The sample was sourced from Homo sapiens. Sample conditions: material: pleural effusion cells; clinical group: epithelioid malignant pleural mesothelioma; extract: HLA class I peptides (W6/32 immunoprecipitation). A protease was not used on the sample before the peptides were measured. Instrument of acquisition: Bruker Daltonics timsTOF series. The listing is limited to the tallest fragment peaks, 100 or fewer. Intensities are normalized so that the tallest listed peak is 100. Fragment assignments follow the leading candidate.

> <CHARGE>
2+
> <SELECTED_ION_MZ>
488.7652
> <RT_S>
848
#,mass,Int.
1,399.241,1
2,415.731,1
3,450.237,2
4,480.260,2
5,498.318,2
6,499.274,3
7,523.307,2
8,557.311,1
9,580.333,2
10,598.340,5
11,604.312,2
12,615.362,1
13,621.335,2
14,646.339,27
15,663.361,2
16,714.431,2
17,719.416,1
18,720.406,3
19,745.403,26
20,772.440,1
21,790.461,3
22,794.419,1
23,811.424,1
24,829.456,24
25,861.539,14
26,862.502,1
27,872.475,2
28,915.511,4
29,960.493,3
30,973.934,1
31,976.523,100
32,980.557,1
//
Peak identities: 976.523 p; 646.339 y6-NH3; 745.403 y7-NH3; 861.539 y8; 598.340 b6; 450.237 y4; 663.361 y6; 580.333 b6-H2O; 480.260 p-NH3²⁺; 811.424 b8; 794.419 b8-NH3
Best candidate: DVVGRARGF
Match confidence: secure
Close rivals: none
Modifications: none; Elemental formula: C42H69N15O12; Theoretical neutral mass: 975.5250 Da; Precursor error: -9.4 ppm; Measured neutral mass: 975.516 Da